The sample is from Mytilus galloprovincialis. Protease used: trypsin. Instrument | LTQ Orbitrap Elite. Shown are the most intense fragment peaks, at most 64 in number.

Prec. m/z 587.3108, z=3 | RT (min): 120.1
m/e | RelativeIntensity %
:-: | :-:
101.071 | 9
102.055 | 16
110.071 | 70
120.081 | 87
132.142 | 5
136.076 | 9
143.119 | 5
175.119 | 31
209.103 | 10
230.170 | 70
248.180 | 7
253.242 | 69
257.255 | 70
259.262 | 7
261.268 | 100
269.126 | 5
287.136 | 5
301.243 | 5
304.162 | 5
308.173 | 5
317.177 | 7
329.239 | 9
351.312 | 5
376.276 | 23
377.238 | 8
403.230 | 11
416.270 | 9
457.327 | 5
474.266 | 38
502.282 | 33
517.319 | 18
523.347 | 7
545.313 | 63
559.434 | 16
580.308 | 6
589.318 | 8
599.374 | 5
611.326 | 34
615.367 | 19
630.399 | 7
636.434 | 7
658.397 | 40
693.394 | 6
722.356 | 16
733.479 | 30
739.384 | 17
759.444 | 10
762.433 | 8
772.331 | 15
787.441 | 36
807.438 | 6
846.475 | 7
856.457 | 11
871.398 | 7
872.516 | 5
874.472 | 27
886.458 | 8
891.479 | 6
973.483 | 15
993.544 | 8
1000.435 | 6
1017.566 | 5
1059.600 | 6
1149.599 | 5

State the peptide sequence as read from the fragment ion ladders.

The precursor sits at m/z 587.3108 with charge 3+, so the neutral mass is 1758.911 Da.

From a start of water plus a proton (19.018), the y ions read from the C-terminal end:
y1 175.119: +156.101 = R
y2 304.162: +129.043 = E
y3 403.230: +99.068 = V
y4 474.266: +71.036 = A
y5 611.326: +137.060 = H
y6 739.384: +128.058 = Q
y7 886.458: +147.074 = F
y8 973.483: +87.025 = S
From the last y ion to the intact peptide (MH+): 786.43 = a gap that this step does not resolve

b ladder, starting at 1.007 for a proton, read from the N-terminus:
b1 329.239: +328.232 = V with the terminal +229.16
b2 416.270: +87.031 = S
b3 545.313: +129.043 = E
b4 658.397: +113.084 = L/I
b5 787.441: +129.044 = E
b6 874.472: +87.031 = S
b8 1149.599: +275.127 = a gap consistent with F + Q

This spectrum was matched to (tmt)-VSELESFQHAVER, which has a computed mass of 1758.910 Da. Telling L from I takes more than these masses.

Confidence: 99%
Explained peaks: 101.071 immonium Q, 102.055 immonium E, 110.071 immonium H, 120.081 immonium F, 175.119 y1, 209.103 int. HA, 230.170 tag ion, 287.136 y2-NH3, 301.243 a1, 304.162 y2, 308.173 int. HAV, 329.239 b1, 403.230 y3, 416.270 b2, 474.266 y4, 517.319 a3, 545.313 b3, 611.326 y5, 630.399 a4, 658.397 b4, 722.356 y6-NH3, 739.384 y6, 759.444 a5, 787.441 b5, 846.475 a6, 856.457 b6-H2O, 874.472 b6, 886.458 y7, 973.483 y8, 1149.599 b8
Likely also present: (tmt)-GTGGIFEVC(cam)WNHR [z=3] - 502.282 b4, 615.367 b5, 762.433 b6, 772.331 y5, 871.398 y6, 891.479 b7, 1000.435 y7